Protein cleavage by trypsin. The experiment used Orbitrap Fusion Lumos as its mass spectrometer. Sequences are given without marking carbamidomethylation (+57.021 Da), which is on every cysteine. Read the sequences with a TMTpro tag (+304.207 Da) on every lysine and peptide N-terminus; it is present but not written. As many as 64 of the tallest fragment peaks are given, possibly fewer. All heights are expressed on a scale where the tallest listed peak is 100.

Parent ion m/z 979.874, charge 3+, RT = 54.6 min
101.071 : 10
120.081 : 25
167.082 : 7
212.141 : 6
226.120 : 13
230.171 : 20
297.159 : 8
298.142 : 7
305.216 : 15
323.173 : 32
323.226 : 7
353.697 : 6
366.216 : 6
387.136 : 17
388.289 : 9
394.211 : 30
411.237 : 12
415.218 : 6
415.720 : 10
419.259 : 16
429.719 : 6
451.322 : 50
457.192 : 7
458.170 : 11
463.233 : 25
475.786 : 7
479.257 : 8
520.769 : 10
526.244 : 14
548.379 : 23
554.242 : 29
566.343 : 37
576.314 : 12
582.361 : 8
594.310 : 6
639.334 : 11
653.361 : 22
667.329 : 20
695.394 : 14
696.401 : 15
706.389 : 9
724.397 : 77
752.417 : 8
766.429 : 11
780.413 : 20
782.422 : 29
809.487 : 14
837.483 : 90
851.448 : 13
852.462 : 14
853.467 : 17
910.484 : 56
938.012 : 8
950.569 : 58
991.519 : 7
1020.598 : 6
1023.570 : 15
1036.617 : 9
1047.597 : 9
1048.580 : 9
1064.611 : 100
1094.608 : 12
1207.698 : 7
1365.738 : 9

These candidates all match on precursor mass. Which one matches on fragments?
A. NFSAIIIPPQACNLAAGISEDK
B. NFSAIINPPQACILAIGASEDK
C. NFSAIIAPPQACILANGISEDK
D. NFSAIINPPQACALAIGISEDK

Option B.

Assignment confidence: 0.99
Assignments: imm. Q 101.071; imm. F 120.081; internal PQ 226.120; internal PQA 297.159; cleaved tag 305.216; internal PPQ 323.173; internal PPQA 394.211; b1 419.259; y1 451.322; internal PQAC 457.192; internal PPQAC 554.242; b3 653.361; internal PPQACI 667.329; y3 695.394; a4 696.401; b4-H2O 706.389; b4 724.397; y4 782.422; a5 809.487; b5 837.483; y5 853.467; y6 910.484; b6 950.569; y7 1023.570; a7 1036.617; b7 1064.611; y8 1094.608; y9 1207.698